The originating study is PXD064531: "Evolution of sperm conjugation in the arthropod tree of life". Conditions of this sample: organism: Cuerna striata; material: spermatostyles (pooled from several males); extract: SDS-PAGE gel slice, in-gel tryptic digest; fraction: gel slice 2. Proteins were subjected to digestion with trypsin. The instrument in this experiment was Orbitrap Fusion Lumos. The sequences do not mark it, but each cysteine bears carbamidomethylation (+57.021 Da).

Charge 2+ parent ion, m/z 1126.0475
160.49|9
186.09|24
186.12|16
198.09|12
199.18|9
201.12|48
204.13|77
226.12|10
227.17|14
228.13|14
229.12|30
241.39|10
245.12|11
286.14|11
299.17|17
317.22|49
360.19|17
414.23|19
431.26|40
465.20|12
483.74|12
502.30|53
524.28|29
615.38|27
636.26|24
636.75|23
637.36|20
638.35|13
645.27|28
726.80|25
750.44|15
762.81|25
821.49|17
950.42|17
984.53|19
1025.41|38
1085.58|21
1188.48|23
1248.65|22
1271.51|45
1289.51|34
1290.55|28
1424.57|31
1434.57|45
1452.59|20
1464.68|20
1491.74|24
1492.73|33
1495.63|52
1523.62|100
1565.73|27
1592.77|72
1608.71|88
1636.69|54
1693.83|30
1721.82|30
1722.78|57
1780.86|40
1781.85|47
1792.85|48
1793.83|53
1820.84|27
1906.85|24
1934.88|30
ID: DLGGQSTTNEYTYAIIANLGK + a sodium ion in place of a proton (+21.982 Da) (site open) 90%
Measured neutral mass: 2250.080 Da
Fragment assignments: y2 (204.13) | y3 (317.22) | y4 (431.26) | y5 (502.30) | y6 (615.38) | y13 (1491.74) | y14 (1592.77) | y15 (1693.83) | y16 (1780.86) | b2 (229.12) | b3 (286.14) | b10 (1025.41) | b11 (1188.48) | b12 (1289.51) | b13 (1452.59) | b14 (1523.62) | b15 (1636.69) | b17 (1820.84) | b18 (1934.88) | y2-H2O (186.12) | y4-NH3 (414.23) | b12-H2O (1271.51) | b13-H2O (1434.57) | a2 (201.12) | a14 (1495.63) | a15 (1608.71) | int GQ (186.09) | int II (227.17) | int NL (228.13) | int IAN (299.17) | y16 iso1 (1781.85)